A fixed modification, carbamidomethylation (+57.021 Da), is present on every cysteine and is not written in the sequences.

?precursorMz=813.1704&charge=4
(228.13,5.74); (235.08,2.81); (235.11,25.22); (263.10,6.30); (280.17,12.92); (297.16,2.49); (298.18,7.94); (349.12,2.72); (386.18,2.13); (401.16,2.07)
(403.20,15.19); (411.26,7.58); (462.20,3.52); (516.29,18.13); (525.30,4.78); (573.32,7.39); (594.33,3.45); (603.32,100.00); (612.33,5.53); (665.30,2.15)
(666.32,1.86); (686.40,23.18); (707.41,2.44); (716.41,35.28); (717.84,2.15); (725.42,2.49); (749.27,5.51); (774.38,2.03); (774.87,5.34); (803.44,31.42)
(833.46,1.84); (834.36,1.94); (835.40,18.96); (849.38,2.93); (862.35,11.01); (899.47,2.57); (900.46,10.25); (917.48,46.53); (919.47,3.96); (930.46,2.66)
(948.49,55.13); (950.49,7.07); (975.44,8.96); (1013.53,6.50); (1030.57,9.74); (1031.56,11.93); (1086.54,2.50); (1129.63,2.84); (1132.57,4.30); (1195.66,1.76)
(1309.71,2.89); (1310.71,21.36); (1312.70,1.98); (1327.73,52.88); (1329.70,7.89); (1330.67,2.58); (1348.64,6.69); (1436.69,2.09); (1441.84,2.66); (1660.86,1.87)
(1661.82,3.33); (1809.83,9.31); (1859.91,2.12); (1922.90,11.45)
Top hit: DFPPAHGILPSSESM[Oxidation]NIIPTVLNSISLNNR
ID confidence: confident, 99%
Mods: oxidation on M15
Chemical formula: C142H229N39O46S
Theoretical neutral mass: 3248.6500 Da
Precursor mass error: +0.8 ppm
Intensity explained: 80%
Backbone bonds with an ion: 16 of 29
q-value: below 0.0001
Observed mass: 3248.652 Da
Order not fixed by the main ion series: D1-F2, P3-H6, G7-I8, P10-S11, S12-E13, S14-I17, P19-T20, N28-R30
Peak identities:
(228.13,5.74) "none"; (235.08,2.81) "none"; (235.11,25.22) "a2"; (263.10,6.30) "b2"; (280.17,12.92) "int LPS-H2O"; (297.16,2.49) "none"; (298.18,7.94) "int LPS"; (349.12,2.72) "int SM[Oxidation]N"; (386.18,2.13) "y3-NH3"; (401.16,2.07) "int PSSE"
(403.20,15.19) "y3"; (411.26,7.58) "int ILPS"; (462.20,3.52) "int SM[Oxidation]NI"; (516.29,18.13) "y4"; (525.30,4.78) "int PTVLN"; (573.32,7.39) "int PPAHGI"; (594.33,3.45) "none"; (603.32,100.00) "y5"; (612.33,5.53) "int PTVLNS"; (665.30,2.15) "b6"
(666.32,1.86) "none"; (686.40,23.18) "none"; (707.41,2.44) "none"; (716.41,35.28) "y6"; (717.84,2.15) "none"; (725.42,2.49) "none"; (749.27,5.51) "none"; (774.38,2.03) "none"; (774.87,5.34) "none"; (803.44,31.42) "y7"
(833.46,1.84) "none"; (834.36,1.94) "none"; (835.40,18.96) "b8"; (849.38,2.93) "none"; (862.35,11.01) "none"; (899.47,2.57) "y8-H2O"; (900.46,10.25) "y8-NH3"; (917.48,46.53) "y8"; (919.47,3.96) "none"; (930.46,2.66) "none"
(948.49,55.13) "b9"; (950.49,7.07) "none"; (975.44,8.96) "none"; (1013.53,6.50) "y9-NH3"; (1030.57,9.74) "y9"; (1031.56,11.93) "none"; (1086.54,2.50) "none"; (1129.63,2.84) "y10"; (1132.57,4.30) "b11"; (1195.66,1.76) "none"
(1309.71,2.89) "y12-H2O"; (1310.71,21.36) "y12-NH3"; (1312.70,1.98) "none"; (1327.73,52.88) "y12"; (1329.70,7.89) "none"; (1330.67,2.58) "b13-H2O"; (1348.64,6.69) "b13"; (1436.69,2.09) "none"; (1441.84,2.66) "none"; (1660.86,1.87) "none"
(1661.82,3.33) "none"; (1809.83,9.31) "b17"; (1859.91,2.12) "none"; (1922.90,11.45) "b18"

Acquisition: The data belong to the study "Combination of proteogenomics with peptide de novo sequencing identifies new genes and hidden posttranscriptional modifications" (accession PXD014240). The sample originates from Sordaria macrospora. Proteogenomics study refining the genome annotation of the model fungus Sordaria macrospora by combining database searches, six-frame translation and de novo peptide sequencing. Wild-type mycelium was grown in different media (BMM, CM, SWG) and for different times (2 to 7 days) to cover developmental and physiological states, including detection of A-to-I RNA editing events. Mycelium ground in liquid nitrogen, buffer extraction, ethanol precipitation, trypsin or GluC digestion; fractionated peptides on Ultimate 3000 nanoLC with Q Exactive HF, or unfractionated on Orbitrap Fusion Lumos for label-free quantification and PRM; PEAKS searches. Recorded for this sample: strain: R19027 (wild type); genotype: wild type; genome: PRJNA391581; material: mycelium; time: 7 days; medium: BMM liquid medium; method: trypsin digestion, pH 8. The protease here was trypsin.